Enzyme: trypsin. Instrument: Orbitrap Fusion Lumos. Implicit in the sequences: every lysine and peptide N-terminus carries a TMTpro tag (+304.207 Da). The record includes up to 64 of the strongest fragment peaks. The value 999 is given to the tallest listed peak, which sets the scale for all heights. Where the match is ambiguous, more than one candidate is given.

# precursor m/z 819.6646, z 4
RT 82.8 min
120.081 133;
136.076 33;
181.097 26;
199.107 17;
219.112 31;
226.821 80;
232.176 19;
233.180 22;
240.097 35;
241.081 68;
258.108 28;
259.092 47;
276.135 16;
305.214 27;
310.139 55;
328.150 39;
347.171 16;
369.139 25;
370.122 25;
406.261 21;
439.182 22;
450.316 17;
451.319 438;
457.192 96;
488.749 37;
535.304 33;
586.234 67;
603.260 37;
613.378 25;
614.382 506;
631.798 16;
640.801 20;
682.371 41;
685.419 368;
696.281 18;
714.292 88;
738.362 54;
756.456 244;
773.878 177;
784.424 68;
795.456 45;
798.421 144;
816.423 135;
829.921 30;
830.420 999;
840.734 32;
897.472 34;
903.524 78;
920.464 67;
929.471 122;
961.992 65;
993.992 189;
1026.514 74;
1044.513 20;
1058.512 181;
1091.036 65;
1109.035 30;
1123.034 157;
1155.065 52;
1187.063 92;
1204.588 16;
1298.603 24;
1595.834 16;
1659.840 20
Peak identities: 451.32 -> y1 +K, 614.38 -> y2 +Y, 685.42 -> y3 +A, 756.46 -> y4 +A, 903.52 -> y5 +F, 406.26 -> b1 +T, 535.30 -> b2 +E, 682.37 -> b3 +F, 795.46 -> b4 +L, 1204.59 -> b7 +FM[Oxidation]D, 738.36 -> b9 2+ +RD, 773.88 -> b10 2+ +A, 1659.84 -> b11 +L, 830.42 -> b11 2+, 929.47 -> b13 2+ +PT, 993.99 -> b14 2+ +E, 1058.51 -> b15 2+ +E, 1123.03 -> b16 2+ +E, 1187.06 -> b17 2+ +Q, 1595.83 -> b11-CH4SO, 920.46 -> b13-H2O 2+, 181.10 -> int(PT-H2O), 199.11 -> int(PT), 219.11 -> int(FA), 240.10 -> int(EQ-H2O), 241.08 -> int(EE-H2O), 258.11 -> int(EQ), 259.09 -> int(EE), 276.14 -> int(QF), 310.14 -> int(PTE-H2O), 328.15 -> int(PTE), 347.17 -> int(QFA), 457.19 -> int(PTEE), 586.23 -> int(PTEEE), 714.29 -> int(PTEEEQ), 120.08 -> imm. F, 136.08 -> imm. Y, 305.21 -> intact tag
Top hit: TEFLFM[Oxidation]DRDALPTEEEQFAAYK
Match confidence: very high, 99%
Theoretical neutral mass: 3274.6353 Da | Matched intensity: 80% | Bond coverage: 17 of 21 | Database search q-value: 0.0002 | Measured neutral mass: 3274.629 Da | Residues the ladder does not order: F5-D7, R8-D9, P12-T13